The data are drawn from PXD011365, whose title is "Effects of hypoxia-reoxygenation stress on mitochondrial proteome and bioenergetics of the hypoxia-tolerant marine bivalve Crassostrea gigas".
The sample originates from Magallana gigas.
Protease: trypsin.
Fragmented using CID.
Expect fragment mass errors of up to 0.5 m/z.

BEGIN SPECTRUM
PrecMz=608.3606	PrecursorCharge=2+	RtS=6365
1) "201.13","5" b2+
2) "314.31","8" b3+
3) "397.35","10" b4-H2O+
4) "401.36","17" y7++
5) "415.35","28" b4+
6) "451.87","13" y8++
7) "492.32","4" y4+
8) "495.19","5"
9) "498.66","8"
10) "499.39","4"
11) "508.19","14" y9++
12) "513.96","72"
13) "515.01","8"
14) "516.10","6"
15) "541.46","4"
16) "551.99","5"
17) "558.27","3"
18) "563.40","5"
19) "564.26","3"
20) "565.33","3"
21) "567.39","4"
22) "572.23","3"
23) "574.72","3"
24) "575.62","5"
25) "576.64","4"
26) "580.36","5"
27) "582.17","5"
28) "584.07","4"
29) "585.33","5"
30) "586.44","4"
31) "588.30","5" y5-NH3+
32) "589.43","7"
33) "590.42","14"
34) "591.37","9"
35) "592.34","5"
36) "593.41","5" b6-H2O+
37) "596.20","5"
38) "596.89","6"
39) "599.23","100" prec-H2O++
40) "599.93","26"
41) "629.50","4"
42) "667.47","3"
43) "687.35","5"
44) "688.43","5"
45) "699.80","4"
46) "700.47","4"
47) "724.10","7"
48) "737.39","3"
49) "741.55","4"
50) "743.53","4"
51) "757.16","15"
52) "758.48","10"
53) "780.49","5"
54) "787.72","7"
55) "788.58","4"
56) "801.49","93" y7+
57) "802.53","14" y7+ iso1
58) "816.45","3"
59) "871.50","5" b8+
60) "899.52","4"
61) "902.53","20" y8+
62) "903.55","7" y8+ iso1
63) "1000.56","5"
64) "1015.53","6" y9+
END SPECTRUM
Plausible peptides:
1. SLLTPVIM[Oxidation]LGR: confident
PTMs: oxidation on M8; Chemical formula: C54H98N14O15S; Calculated monoisotopic mass: 1214.7057 Da; Share of listed intensity explained: 51%; Cleavages seen: 5 of 10; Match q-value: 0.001; From protein: Sulfhydryl light chain (A0A8W8KB97); Residues: 84-94; Organism: Magallana gigas; Order not shown by the fragments: S1-L2, P5-I7, L9-R11